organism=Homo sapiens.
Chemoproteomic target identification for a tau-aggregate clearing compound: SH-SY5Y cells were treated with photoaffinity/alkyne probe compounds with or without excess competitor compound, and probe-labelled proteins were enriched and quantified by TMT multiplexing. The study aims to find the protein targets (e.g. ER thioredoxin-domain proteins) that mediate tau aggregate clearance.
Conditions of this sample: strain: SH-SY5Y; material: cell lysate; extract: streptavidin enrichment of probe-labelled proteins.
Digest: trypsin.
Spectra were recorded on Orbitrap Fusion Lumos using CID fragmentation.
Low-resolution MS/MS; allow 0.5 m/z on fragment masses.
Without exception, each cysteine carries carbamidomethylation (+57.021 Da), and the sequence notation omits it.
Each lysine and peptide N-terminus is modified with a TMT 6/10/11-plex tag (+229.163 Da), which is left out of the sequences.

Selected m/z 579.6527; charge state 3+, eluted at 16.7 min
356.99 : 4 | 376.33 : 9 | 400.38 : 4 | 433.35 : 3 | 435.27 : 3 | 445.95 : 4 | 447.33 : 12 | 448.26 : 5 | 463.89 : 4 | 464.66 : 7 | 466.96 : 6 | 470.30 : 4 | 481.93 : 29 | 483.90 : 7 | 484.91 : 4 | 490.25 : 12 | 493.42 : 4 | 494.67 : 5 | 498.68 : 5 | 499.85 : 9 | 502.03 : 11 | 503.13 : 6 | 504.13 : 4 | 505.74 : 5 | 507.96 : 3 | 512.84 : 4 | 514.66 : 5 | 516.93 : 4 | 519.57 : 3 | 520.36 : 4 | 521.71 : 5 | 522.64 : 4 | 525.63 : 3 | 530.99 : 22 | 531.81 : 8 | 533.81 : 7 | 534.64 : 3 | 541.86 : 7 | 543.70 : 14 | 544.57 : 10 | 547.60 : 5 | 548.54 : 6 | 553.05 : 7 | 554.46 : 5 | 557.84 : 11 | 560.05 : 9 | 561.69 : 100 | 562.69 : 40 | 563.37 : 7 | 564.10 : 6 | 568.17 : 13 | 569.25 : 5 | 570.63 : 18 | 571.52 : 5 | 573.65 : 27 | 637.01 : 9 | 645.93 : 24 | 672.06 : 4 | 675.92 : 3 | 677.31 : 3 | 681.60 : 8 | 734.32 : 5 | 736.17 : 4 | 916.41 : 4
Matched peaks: no ion series assigned
Proposed sequence: unknown
Precursor neutral mass: 1735.936 Da